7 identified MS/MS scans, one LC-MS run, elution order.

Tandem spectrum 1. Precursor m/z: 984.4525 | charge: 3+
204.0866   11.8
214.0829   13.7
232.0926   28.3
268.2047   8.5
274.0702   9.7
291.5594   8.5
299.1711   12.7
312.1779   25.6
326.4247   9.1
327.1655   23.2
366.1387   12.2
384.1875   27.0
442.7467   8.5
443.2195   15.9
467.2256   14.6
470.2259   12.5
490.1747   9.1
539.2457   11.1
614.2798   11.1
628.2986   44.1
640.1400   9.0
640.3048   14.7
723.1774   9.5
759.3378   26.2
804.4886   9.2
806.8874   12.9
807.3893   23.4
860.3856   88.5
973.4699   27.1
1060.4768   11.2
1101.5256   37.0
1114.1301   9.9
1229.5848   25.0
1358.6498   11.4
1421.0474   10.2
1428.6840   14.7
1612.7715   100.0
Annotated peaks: 312.1779 y2, 443.2195 y3, 628.2986 y5, 759.3378 y6, 860.3856 y7, 973.4699 y8, 1101.5256 y9, 1229.5848 y10, 1428.6840 y12, 1612.7715 y14, 806.8874 y14 2+, 1060.4768 y19 2+, 232.0926 b3, 214.0829 b3-H2O, 327.1655 b4-H2O, 384.1875 b5-H2O, 614.2798 b7-H2O, 640.3048 internal PSAQQQ, 807.3893 y14 2+ isotope
Suggested sequence: SGSIGTESLSMGTMPSAQQQITMGQMHR, probability 0.90
Mods: none | Elemental formula: C118H199N37O43S4 | Matched intensity: 75% | Bond coverage: 12 of 27

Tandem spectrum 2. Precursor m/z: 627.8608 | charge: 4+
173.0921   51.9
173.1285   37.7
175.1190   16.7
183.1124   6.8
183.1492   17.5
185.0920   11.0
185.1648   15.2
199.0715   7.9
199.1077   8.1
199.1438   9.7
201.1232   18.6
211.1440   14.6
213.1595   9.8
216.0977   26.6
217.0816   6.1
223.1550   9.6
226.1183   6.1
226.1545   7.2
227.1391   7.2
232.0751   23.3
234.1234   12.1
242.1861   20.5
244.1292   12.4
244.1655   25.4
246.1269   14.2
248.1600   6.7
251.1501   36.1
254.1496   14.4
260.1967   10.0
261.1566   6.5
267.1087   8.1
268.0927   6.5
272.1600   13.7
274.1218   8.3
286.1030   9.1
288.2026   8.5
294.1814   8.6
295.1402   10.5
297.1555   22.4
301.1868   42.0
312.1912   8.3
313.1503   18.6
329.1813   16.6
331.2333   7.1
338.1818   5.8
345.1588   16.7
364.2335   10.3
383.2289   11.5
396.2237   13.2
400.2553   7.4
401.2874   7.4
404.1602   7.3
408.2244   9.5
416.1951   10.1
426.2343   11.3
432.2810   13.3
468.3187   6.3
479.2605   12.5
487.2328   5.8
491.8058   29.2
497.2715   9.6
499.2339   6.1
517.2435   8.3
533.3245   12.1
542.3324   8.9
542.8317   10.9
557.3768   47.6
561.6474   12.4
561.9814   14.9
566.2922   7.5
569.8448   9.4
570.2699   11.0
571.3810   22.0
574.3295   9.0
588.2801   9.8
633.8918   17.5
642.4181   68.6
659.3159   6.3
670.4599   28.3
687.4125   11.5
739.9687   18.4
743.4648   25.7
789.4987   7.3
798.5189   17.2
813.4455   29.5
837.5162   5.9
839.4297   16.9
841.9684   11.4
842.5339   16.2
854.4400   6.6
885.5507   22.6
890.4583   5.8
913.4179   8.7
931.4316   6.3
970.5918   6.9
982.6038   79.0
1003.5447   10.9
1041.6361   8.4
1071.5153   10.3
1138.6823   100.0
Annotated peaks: 260.1967 y2, 331.2333 y3, 432.2810 y4, 642.4181 y6, 743.4648 y7, 842.5339 y8, 970.5918 y9, 1041.6361 y10, 1138.6823 y11, 569.8448 y11 2+, 633.8918 y12 2+, 739.9687 y14 2+, 789.4987 y15 2+, 173.0921 b2, 244.1292 b3, 404.1602 b4, 517.2435 b5, 588.2801 b6, 659.3159 b7, 931.4316 b10, 242.1861 y2-H2O, 226.1183 b3-H2O, 499.2339 b5-H2O, 570.2699 b6-H2O, 913.4179 b10-H2O, 294.1814 internal TPL-H2O, 297.1555 internal PAQ, 312.1912 internal TPL, 329.1813 internal QVT, 345.1588 internal AC(+57.02)L, 383.2289 internal PLTA, 396.2237 internal PAQV, 416.1951 internal AAC(+57.02)L, 426.2343 internal QVTP, 497.2715 internal PAQVT
Suggested sequence: TAAC(+57.02)LAAGNTVVLKPAQVTPLTALK, probability 0.99
Mods: carbamidomethylation on C4 | Elemental formula: C111H194N30O33S | Matched intensity: 37% | Bond coverage: 18 of 24

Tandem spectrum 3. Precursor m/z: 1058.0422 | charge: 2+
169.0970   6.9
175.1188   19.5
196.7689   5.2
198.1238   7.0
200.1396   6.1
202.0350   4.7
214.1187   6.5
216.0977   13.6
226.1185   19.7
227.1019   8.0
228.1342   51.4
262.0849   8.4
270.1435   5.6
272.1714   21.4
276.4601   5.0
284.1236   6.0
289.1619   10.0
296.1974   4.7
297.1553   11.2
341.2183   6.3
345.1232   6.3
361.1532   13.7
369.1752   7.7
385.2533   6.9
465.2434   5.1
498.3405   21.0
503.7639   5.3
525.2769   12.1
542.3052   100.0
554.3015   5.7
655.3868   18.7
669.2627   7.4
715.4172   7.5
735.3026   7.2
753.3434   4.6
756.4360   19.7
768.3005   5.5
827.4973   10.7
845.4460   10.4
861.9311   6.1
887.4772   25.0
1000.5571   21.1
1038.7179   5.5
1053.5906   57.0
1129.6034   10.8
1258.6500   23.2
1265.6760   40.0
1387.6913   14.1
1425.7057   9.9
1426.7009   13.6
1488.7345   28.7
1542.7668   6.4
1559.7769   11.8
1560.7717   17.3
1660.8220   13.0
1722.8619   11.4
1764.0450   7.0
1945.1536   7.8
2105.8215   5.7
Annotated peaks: 175.1188 y1, 289.1619 y2, 542.3052 y5, 655.3868 y6, 756.4360 y7, 887.4772 y8, 1000.5571 y9, 1129.6034 y10, 1258.6500 y11, 1387.6913 y12, 1488.7345 y13, 1559.7769 y14, 1660.8220 y15, 228.1342 b2, 341.2183 b3, 525.2769 y5-NH3, 200.1396 a2, 214.1187 internal VN, 216.0977 internal NT, 1560.7717 y14 isotope
Suggested sequence: LNINTATEEELMTLPGVNR, probability 0.99
Mods: none | Elemental formula: C89H151N25O32S | Matched intensity: 51% | Bond coverage: 15 of 18

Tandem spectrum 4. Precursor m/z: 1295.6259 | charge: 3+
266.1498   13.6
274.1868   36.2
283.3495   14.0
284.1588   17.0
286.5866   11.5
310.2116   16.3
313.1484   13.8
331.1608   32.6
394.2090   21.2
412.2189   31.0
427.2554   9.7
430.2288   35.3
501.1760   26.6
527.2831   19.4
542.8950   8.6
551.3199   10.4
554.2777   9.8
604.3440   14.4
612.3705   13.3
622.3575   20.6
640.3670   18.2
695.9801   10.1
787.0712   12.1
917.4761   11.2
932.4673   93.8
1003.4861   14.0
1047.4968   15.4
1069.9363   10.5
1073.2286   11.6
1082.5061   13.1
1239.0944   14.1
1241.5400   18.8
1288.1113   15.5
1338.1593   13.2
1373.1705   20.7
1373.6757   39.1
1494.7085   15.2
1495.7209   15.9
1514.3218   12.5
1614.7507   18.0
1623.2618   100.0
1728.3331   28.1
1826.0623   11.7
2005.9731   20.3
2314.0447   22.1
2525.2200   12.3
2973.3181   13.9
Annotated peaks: 274.1868 y2, 932.4673 y8, 1047.4968 y9, 1288.1113 y22 2+, 1373.1705 y24 2+, 1494.7085 y27 2+, 1623.2618 y29 2+, 1728.3331 y31 2+, 430.2288 b5, 527.2831 b6, 640.3670 b7, 1614.7507 y29-NH3 2+, 284.1588 b3-H2O, 412.2189 b5-H2O, 622.3575 b7-H2O, 612.3705 a7, 331.1608 internal TTGA, 501.1760 internal PC(+57.02)GAD, 1373.6757 y24 2+ isotope
Suggested sequence: VTTGAPIPC(+57.02)GADAVVQVEDTELLRESEDGTEELEVR, probability 0.90
Mods: carbamidomethylation on C9 | Elemental formula: C162H266N44O64S | Matched intensity: 61% | Bond coverage: 9 of 35

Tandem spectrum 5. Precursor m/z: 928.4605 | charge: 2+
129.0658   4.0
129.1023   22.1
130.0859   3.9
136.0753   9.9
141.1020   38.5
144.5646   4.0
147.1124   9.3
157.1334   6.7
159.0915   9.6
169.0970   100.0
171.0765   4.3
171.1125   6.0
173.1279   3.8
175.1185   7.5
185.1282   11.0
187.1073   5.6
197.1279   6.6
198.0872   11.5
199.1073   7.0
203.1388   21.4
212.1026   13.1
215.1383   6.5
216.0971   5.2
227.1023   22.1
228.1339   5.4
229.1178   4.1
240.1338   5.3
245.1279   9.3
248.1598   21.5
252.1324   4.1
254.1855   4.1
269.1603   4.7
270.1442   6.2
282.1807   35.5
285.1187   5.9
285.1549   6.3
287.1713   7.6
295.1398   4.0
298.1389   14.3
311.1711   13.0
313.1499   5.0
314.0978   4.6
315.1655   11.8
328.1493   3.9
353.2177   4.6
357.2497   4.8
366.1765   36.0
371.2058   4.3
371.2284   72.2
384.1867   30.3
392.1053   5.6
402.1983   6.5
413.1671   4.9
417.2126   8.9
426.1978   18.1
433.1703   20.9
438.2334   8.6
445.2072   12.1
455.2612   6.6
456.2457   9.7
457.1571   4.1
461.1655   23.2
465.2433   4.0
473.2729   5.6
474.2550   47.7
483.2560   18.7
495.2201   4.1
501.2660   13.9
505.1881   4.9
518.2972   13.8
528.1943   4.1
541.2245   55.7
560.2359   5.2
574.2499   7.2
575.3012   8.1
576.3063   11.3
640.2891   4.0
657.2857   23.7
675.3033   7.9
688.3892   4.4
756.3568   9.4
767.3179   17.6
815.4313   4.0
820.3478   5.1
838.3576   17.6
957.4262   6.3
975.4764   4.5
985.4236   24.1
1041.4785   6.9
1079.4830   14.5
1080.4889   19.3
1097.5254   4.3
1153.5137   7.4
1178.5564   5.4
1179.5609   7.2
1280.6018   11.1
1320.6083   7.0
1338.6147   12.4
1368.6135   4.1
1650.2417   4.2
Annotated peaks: 203.1388 y2, 371.2284 y4, 518.2972 y5, 815.4313 y8, 216.0971 b3, 315.1655 b4, 402.1983 b5, 501.2660 b6, 1041.4785 b11, 1338.6147 b14, 185.1282 y2-H2O, 353.2177 y4-H2O, 198.0872 b3-H2O, 384.1867 b5-H2O, 483.2560 b6-H2O, 1320.6083 b14-H2O, 287.1713 a4, 473.2729 a6
Suggested sequence: ASGVSVPNVDDPEAFPALA, probability 0.90
Mods: none | Elemental formula: C82H126N20O29 | Matched intensity: 21% | Bond coverage: 8 of 18

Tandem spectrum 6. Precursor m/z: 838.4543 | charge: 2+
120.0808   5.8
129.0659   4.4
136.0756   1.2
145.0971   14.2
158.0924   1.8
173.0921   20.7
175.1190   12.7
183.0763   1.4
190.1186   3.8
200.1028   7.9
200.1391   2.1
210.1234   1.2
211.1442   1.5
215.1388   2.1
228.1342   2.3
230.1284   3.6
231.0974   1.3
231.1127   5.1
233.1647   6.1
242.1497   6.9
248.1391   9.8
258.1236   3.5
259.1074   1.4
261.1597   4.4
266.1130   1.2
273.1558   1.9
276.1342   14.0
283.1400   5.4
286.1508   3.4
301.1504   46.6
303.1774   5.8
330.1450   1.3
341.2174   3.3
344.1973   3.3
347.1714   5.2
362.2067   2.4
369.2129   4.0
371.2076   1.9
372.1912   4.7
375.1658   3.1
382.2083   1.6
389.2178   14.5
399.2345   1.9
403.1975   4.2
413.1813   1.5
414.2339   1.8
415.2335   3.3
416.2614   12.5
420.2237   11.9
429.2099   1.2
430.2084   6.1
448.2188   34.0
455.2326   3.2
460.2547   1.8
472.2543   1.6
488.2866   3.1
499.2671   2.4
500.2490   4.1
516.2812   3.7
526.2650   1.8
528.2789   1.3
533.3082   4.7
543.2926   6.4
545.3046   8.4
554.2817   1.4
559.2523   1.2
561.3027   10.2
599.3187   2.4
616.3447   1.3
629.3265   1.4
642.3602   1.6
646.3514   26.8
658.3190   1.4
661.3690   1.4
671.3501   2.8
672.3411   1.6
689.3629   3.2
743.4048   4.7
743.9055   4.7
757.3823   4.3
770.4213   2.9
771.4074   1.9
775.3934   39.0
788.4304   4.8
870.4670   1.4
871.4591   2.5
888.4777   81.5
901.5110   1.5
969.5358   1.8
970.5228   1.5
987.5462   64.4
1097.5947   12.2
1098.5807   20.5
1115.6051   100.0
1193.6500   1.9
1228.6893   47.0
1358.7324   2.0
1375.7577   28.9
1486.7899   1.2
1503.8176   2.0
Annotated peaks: 175.1190 y1, 303.1774 y2, 416.2614 y3, 545.3046 y4, 646.3514 y5, 775.3934 y6, 888.4777 y7, 987.5462 y8, 1115.6051 y9, 1228.6893 y10, 1375.7577 y11, 1503.8176 y12, 173.0921 b2, 301.1504 b3, 448.2188 b4, 561.3027 b5, 689.3629 b6, 788.4304 b7, 901.5110 b8, 158.0924 y1-NH3, 286.1508 y2-NH3, 399.2345 y3-NH3, 528.2789 y4-NH3, 629.3265 y5-NH3, 757.3823 y6-H2O, 870.4670 y7-H2O, 871.4591 y7-NH3, 969.5358 y8-H2O, 970.5228 y8-NH3, 1097.5947 y9-H2O, 1098.5807 y9-NH3, 1358.7324 y11-NH3, 1486.7899 y12-NH3, 743.4048 y12-H2O 2+, 743.9055 y12-NH3 2+, 283.1400 b3-H2O, 430.2084 b4-H2O, 543.2926 b5-H2O, 671.3501 b6-H2O, 672.3411 b6-NH3, 770.4213 b7-H2O, 771.4074 b7-NH3, 145.0971 a2, 273.1558 a3, 420.2237 a4, 533.3082 a5, 661.3690 a6, 200.1028 internal AQ, 200.1391 internal QV-CO, 228.1342 internal QV, 231.0974 internal ET, 233.1647 internal FI-CO, 242.1497 internal IQ, 248.1391 internal QF-CO, 261.1597 internal FI, 276.1342 internal QF, 341.2174 internal IQV, 347.1714 internal AQF, 389.2178 internal QFI, 460.2547 internal AQFI, 488.2866 internal FIQV, 120.0808 F immonium
Suggested sequence: TAQFIQVIETELQR, probability 0.99
Mods: none | Elemental formula: C74H122N20O24 | Matched intensity: 89% | Bond coverage: 12 of 13

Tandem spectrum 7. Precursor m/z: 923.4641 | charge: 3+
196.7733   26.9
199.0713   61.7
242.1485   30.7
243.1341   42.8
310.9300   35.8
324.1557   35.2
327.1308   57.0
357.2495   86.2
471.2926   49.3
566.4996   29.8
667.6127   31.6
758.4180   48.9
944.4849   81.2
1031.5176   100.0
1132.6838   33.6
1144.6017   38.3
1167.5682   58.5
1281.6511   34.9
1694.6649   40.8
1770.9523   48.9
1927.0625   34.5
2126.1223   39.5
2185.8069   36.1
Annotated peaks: 357.2495 y3, 471.2926 y4, 758.4180 y6, 944.4849 y8, 1031.5176 y9, 1144.6017 y10, 199.0713 b2-H2O, 327.1308 b3-H2O, 243.1341 internal IE, 324.1557 internal PPE
Suggested sequence: DTQPPETVQSWIELLSGETWNPLK, probability 0.90
Mods: none | Elemental formula: C125H190N30O41 | Matched intensity: 56% | Bond coverage: 6 of 23

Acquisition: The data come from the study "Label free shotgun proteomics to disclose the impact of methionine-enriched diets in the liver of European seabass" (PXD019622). Biological source: Dicentrarchus labrax. The sample: material: liver; time: 85 days of feeding. The protease used was trypsin. Instrument for these spectra: Q Exactive.